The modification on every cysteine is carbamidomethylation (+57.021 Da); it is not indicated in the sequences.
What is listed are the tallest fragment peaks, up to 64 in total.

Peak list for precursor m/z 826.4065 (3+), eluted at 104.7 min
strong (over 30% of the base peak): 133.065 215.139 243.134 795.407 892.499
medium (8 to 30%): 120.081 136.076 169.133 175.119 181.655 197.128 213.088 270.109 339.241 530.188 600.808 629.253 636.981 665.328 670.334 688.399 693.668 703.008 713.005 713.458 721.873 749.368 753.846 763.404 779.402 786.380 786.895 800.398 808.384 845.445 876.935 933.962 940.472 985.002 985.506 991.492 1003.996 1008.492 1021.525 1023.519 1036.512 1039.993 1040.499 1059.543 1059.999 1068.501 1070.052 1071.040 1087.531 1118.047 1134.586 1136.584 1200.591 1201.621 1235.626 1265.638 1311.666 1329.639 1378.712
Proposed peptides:
1. EIVGPDNYFLELM[+15.9949]DHGLTIER (high, 99%)
Monoisotopic mass: 2476.1944 Da
Precursor error: +1.3 ppm
Bond coverage: 13 of 20
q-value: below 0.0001
Measured neutral mass: 2476.198 Da
Labelled peaks:
120.08 → imm. F
136.08 → imm. Y
175.12 → y1
215.14 → a2
243.13 → b2
270.11 → GPD internal
600.81 → y10(2+)
665.33 → y11(2+)
688.40 → y6
721.87 → y12(2+)
763.40 → y13-64(2+)
786.90 → y13-17(2+)
795.41 → y13(2+)
876.94 → y14(2+)
933.96 → y15(2+)
940.47 → y8
1023.52 → y9-64
1036.51 → y18-64(2+)
1039.99 → y17(2+)
1040.50 → y17(2+) M+1
1060.00 → y18-17(2+)
1068.50 → y18(2+)
1087.53 → y9
1118.05 → y19(2+)
1200.59 → y10
1329.64 → y11

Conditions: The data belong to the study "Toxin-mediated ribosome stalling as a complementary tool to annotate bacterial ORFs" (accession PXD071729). The sample was taken from Mycobacterium tuberculosis H37Rv. The proteins underwent trypsin digestion. Mass spectrometer used: Orbitrap Eclipse.